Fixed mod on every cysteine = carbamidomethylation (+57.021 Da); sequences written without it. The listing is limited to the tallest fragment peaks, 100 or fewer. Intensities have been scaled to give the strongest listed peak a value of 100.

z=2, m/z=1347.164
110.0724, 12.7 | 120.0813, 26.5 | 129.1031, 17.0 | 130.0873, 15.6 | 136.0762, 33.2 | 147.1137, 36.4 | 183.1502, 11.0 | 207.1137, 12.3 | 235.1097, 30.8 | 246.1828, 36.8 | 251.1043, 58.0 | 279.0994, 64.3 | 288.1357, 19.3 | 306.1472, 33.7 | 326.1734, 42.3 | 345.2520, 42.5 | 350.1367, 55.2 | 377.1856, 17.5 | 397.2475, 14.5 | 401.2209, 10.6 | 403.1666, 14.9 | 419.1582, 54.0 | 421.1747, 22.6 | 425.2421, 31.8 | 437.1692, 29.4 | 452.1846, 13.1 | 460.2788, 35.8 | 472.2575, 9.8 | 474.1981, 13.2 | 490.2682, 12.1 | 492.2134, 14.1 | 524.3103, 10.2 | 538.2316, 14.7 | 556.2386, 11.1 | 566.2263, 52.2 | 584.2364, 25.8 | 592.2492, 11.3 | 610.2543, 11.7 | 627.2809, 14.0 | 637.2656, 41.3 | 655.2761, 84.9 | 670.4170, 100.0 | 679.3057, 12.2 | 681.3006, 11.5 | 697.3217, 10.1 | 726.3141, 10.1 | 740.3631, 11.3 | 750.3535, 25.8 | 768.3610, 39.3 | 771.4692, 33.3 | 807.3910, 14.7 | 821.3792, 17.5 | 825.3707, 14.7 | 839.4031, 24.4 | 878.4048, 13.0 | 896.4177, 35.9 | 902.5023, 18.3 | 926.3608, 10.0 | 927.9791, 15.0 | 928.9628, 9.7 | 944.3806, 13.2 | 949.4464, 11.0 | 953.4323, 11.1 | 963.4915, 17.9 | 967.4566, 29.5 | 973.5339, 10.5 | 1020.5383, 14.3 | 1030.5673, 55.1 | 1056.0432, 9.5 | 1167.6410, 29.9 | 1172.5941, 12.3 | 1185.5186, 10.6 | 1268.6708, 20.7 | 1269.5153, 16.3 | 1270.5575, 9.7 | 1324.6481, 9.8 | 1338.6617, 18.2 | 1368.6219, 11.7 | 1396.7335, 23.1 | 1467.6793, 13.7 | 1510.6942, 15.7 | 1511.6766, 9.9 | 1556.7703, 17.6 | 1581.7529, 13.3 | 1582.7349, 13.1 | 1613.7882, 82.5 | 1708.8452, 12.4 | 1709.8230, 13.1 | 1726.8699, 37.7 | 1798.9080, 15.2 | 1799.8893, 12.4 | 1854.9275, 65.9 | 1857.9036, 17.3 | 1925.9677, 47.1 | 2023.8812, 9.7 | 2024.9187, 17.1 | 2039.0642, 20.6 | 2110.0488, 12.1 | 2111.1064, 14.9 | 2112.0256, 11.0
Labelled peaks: 147.1137 y1 +K; 246.1828 y2 +V; 345.2520 y3 +V; 460.2788 y4 +D; 670.4170 y6 +PI; 771.4692 y7 +T; 902.5023 y8 +M; 973.5339 y9 +A; 1030.5673 y10 +G; 1268.6708 y12 +TH; 1396.7335 y14 +GA; 1556.7703 y15 +C; 1613.7882 y16 +G; 807.3910 y16²⁺; 1726.8699 y17 +I; 1854.9275 y19 +GA; 927.9791 y19²⁺; 1925.9677 y20 +A; 963.4915 y20²⁺; 2039.0642 y21 +L; 1172.5941 y24²⁺ +SFA; 279.0994 b2 +DY; 350.1367 b3 +A; 437.1692 b4 +S; 584.2364 b5 +F; 655.2761 b6 +A; 768.3610 b7 +L; 839.4031 b8 +A; 896.4177 b9 +G; 967.4566 b10 +A; 129.1031 y1-H2O; 130.0873 y1-NH3; 1708.8452 y17-H2O; 419.1582 b4-H2O; 566.2263 b5-H2O; 637.2656 b6-H2O; 750.3535 b7-H2O; 821.3792 b8-H2O; 878.4048 b9-H2O; 949.4464 b10-H2O; 251.1043 a2; 627.2809 a6; 740.3631 a7; 1338.6617 precursor-NH3²⁺; 207.1137 internal-YA-CO; 235.1097 internal-YA; 288.1357 internal-ASF-H2O; 306.1472 internal-ASF; 326.1734 internal-PID; 377.1856 internal-ASFA; 425.2421 internal-PIDV; 524.3103 internal-PIDVV; 110.0724 imm H; 120.0813 imm F; 136.0762 imm Y
Interpretation: DYASFALAGAIGCGATHGAMTPIDVVK
Confidence: 99%
Formula: C118H185N31O37S2 | Theoretical neutral mass: 2692.2989 Da | Explained intensity: 75% | Bonds covered: 22 of 26 | From protein: Mitochondrial thiamine pyrophosphate carrier 1 (MIR1, Q5AP79) | Residues: 16-42

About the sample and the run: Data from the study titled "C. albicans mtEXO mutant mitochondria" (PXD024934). Organism: Candida albicans. Conditions of this sample: material: isolated mitochondria; extract: FASP trypsin digest. The digest was prepared with trypsin. Fragmentation by HCD; spectra measured on LTQ Orbitrap Elite.